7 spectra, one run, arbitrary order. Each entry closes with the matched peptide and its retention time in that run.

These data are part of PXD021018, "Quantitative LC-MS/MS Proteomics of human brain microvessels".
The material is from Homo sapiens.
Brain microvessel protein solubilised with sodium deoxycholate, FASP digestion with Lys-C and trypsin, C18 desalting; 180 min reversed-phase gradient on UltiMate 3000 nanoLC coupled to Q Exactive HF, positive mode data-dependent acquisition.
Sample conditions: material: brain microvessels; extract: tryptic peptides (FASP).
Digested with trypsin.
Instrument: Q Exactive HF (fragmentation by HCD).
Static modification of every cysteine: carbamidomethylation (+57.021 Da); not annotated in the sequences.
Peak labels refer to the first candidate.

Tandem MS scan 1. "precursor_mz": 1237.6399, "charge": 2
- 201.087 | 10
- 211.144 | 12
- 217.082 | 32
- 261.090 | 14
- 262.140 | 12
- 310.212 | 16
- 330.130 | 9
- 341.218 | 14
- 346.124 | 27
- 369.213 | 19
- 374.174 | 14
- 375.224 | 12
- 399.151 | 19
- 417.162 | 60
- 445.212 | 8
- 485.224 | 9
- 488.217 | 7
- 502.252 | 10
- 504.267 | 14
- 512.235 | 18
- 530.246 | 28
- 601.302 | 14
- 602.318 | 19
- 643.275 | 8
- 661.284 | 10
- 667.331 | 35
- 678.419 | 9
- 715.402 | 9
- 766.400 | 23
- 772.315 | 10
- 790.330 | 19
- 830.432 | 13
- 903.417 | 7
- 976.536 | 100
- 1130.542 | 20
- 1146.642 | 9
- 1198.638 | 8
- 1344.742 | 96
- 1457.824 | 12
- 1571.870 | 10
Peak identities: 262.140 (y2 +DK), 375.224 (y3 +L), 504.267 (y4 +E), 667.331 (y5 +Y), 766.400 (y6 +V), 976.536 (y8 +PI), 1146.642 (y10 +GI), 1344.742 (y12 +PT), 1457.824 (y13 +L), 1571.870 (y14 +N), 217.082 (b2 +SE), 346.124 (b3 +E), 417.162 (b4 +A), 530.246 (b5 +I), 661.284 (b6 +M), 790.330 (b7 +E), 903.417 (b8 +L), 1130.542 (b10 +NL), 399.151 (b4-H2O), 512.235 (b5-H2O), 643.275 (b6-H2O), 772.315 (b7-H2O), 502.252 (a5), 201.087 (int. EA), 211.144 (int. LP), 261.090 (int. ME), 310.212 (int. PIV), 330.130 (int. EEA), 341.218 (int. LNL), 369.213 (int. LPTG), 374.174 (int. IME), 445.212 (int. EAIM), 488.217 (int. MELN), 602.318 (int. PIVYE), 715.402 (int. PIVYEL)
Leading candidate: SEEAIMELNLPTGIPIVYELDK (0.99)
RT (min): 171.5

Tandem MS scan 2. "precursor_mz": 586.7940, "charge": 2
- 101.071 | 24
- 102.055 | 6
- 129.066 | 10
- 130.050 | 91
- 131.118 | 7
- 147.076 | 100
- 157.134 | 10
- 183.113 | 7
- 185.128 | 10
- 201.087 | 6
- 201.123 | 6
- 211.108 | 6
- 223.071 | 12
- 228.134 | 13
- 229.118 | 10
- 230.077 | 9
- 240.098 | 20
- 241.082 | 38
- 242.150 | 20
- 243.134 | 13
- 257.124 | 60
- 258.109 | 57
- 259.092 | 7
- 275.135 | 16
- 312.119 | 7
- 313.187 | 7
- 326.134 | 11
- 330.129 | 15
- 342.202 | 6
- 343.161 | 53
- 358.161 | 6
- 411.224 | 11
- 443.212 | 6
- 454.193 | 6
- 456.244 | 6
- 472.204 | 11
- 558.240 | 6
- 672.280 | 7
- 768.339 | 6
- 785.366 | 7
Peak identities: 147.076 (y1 +Q), 275.135 (y2 +Q), 228.134 (b2 +LN), 343.161 (b3 +D), 456.244 (b4 +L), 785.366 (b7 +EEA), 129.066 (y1-H2O), 130.050 (y1-NH3), 257.124 (y2-H2O), 258.109 (y2-NH3), 211.108 (b2-NH3), 326.134 (b3-NH3), 768.339 (b7-NH3), 157.134 (int. AL-CO), 185.128 (int. AL), 201.087 (int. EA), 201.123 (int. DL-CO), 229.118 (int. DL), 230.077 (int. ND), 241.082 (int. EE-H2O), 242.150 (int. LQ), 243.134 (int. LE), 259.092 (int. EE), 312.119 (int. EEA-H2O), 313.187 (int. ALQ), 330.129 (int. EEA), 358.161 (int. DLE), 443.212 (int. LEEA), 472.204 (int. NDLE), 101.071 (Imm-Q), 102.055 (Imm-E)
Leading candidate: LNDLEEALQQ (0.99)
RT (min): 103.4

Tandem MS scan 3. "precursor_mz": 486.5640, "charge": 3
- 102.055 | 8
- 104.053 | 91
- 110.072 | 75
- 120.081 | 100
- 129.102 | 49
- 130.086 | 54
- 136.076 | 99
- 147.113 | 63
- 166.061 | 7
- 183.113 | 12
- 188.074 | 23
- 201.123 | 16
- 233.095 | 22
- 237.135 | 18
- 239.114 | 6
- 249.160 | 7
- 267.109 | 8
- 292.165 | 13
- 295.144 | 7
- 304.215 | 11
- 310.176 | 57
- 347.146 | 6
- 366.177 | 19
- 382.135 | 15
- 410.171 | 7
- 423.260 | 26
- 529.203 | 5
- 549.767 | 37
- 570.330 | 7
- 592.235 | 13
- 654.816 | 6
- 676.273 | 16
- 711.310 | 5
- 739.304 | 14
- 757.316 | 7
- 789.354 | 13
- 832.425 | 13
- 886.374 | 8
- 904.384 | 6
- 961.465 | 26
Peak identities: 147.113 (y1 +K), 310.176 (y2 +Y), 423.260 (y3 +L), 570.330 (y4 +F), 832.425 (y6 +DF), 961.465 (y7 +E), 549.767 (y8++ +H), 129.102 (y1-H2O), 130.086 (y1-NH3), 292.165 (y2-H2O), 654.816 (y10-H2O++), 233.095 (a2), 237.135 (int. VH), 239.114 (int. HE-CO), 267.109 (int. HE), 295.144 (int. FF), 366.177 (int. EVH), 382.135 (int. HED), 410.171 (int. DFF), 529.203 (int. HEDF), 102.055 (Imm-E), 104.053 (Imm-M), 110.072 (Imm-H), 120.081 (Imm-F), 136.076 (Imm-Y)
Leading candidate: MEVHEDFFLYK (0.99)
RT (min): 103.7

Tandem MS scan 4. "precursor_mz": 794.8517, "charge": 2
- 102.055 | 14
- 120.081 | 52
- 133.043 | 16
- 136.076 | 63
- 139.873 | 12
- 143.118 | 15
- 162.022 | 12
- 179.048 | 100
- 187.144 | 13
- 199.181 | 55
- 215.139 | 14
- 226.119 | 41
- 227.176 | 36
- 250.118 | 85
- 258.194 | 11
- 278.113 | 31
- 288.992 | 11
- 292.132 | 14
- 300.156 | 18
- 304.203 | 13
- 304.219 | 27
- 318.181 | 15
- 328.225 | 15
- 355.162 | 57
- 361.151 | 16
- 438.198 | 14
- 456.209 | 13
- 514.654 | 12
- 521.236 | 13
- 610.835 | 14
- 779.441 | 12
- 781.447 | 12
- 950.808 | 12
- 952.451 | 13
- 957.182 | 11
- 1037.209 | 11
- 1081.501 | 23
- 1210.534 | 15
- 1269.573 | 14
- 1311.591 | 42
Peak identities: 179.048 (y1 +C), 292.132 (y2 +I), 952.451 (y7), 1081.501 (y8 +E), 1210.534 (y9 +E), 1311.591 (y10 +T), 278.113 (b2 +NY), 361.151 (b3-H2O), 250.118 (a2), 199.181 (int. LI-CO), 227.176 (int. LI), 102.055 (Imm-E), 120.081 (Imm-F), 133.043 (Imm-C(cam)), 136.076 (Imm-Y)
Leading candidate: NYTEEEDRFLIC (0.99)
RT (min): 104.9

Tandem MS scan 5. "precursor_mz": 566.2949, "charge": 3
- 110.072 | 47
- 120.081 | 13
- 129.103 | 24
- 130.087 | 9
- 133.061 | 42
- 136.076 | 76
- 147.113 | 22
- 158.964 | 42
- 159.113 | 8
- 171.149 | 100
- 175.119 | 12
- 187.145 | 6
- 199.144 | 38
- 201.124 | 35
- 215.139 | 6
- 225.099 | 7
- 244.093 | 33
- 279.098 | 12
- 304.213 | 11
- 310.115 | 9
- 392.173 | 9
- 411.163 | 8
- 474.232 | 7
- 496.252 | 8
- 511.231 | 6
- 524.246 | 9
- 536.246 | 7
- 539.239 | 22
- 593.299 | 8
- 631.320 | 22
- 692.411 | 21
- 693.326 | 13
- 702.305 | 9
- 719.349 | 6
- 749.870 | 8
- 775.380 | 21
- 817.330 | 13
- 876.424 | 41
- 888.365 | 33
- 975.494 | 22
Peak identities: 147.113 (y1 +K), 159.113 (y3++ +GI), 631.320 (y6 +PCG), 775.380 (y8 +GS), 876.424 (y9 +T), 975.494 (y10 +V), 693.326 (y14++), 749.870 (y15++ +I), 199.144 (b2 +VV), 719.349 (b15++), 129.103 (y1-H2O), 130.087 (y1-NH3), 171.149 (a2), 187.145 (int. IT-CO), 201.124 (int. VT), 215.139 (int. IT), 310.115 (int. DGH), 411.163 (int. TDGH), 110.072 (Imm-H)
Leading candidate: VVITDGHVTGSPCGGIK (0.99)
RT (min): 35.2

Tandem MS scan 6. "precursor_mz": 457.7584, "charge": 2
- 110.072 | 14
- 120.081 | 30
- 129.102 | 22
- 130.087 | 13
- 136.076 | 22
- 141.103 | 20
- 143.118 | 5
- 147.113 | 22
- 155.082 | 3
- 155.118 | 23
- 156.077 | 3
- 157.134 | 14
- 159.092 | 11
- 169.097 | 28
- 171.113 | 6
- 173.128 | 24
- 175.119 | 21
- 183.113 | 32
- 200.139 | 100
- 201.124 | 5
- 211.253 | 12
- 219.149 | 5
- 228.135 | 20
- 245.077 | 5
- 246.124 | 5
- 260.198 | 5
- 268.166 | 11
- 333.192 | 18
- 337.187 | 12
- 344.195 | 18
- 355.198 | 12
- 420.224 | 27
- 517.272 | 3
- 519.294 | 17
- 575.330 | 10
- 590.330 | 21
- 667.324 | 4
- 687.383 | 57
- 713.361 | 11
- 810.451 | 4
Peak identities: 147.113 (y1 +K), 333.192 (y2 +W), 420.224 (y3 +S), 519.294 (y4 +V), 590.330 (y5 +A), 687.383 (y6 +P), 344.195 (y6++), 228.135 (b2 +NL), 129.102 (y1-H2O), 130.087 (y1-NH3), 200.139 (a2), 141.103 (int. PA-CO), 143.118 (int. AV-CO), 169.097 (int. PA), 171.113 (int. AV), 268.166 (int. PAV), 355.198 (int. PAVS), 159.092 (Imm-W)
Leading candidate: NLPAVSWK (0.99)
RT (min): 57.5

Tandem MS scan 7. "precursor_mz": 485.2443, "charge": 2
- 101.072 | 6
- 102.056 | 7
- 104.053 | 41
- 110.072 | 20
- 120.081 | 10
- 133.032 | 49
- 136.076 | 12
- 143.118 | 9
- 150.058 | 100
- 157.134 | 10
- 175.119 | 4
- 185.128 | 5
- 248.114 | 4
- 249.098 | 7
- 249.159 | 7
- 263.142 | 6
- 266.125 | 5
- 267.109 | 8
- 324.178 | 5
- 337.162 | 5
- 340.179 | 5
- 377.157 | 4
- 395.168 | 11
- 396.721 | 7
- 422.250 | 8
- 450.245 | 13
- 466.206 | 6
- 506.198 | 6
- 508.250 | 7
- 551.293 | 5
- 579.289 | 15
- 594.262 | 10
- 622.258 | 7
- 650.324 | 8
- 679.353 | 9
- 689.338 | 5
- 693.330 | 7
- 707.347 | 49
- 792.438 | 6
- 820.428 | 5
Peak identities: 150.058 (y1 +M), 263.142 (y2 +L), 185.128 (b2 +LA), 450.245 (b4 +QH), 579.289 (b5 +E), 650.324 (b6 +A), 707.347 (b7 +G), 820.428 (b8 +L), 689.338 (b7-H2O), 157.134 (a2), 422.250 (a4), 551.293 (a5), 679.353 (a7), 792.438 (a8), 249.098 (int. HE-H2O), 266.125 (int. QH), 267.109 (int. HE), 337.162 (int. AQH), 377.157 (int. QHE-H2O), 395.168 (int. QHE), 466.206 (int. AQHE), 101.072 (Imm-Q), 102.056 (Imm-E), 104.053 (Imm-M), 110.072 (Imm-H)
Leading candidate: LAQHEAGLM (0.99)
RT (min): 25.0